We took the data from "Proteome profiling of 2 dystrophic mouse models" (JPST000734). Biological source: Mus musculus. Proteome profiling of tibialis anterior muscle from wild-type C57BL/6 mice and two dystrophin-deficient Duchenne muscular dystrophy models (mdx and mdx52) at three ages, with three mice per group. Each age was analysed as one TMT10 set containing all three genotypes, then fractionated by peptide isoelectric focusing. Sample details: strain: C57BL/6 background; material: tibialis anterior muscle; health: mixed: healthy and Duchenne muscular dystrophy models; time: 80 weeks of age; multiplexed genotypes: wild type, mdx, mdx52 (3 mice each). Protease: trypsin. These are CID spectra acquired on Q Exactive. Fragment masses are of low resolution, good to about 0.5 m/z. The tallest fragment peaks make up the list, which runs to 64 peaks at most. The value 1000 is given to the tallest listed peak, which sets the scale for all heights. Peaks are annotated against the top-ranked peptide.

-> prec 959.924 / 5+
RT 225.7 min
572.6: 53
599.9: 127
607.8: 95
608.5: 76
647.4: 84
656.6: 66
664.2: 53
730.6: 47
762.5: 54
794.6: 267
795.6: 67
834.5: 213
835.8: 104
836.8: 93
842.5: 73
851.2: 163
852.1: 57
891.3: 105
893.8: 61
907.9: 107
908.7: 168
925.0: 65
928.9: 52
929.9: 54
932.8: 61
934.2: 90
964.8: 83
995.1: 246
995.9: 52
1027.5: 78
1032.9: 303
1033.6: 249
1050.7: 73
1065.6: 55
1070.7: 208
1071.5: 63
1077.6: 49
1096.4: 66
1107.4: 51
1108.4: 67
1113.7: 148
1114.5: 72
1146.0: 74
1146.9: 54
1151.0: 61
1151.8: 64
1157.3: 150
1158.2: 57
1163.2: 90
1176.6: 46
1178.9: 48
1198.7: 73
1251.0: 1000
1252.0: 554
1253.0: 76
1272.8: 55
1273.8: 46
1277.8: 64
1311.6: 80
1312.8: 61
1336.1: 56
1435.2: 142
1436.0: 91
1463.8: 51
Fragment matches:
| m/z | ion |
|---|---|
| 607.8 | b9(2+) |
| 794.6 | b12(2+) |
| 851.2 | b13(2+) |
| 907.9 | b14(2+) |
| 964.8 | b15(2+) |
| 1032.9 | y23(3+) |
| 1070.7 | y24(3+) |
| 1113.7 | y25(3+) |
| 1157.3 | y26(3+) |
| 1251.0 | y17(2+) |
| 1435.2 | y21(2+) |
Proposed sequence: (+229.16)-HLEGM(+15.99)SDQAIMELNLPTGIPIVYELDQNLK(+229.16)PTK(+229.16)PMR [0.55]; (+229.16)-HLEGMSDQAIM(+15.99)ELNLPTGIPIVYELDQNLK(+229.16)PTK(+229.16)PMR [0.35]
Source protein: Phosphoglycerate mutase 2 (Pgam2, O70250); Protein positions: 196-231; Organism: Mus musculus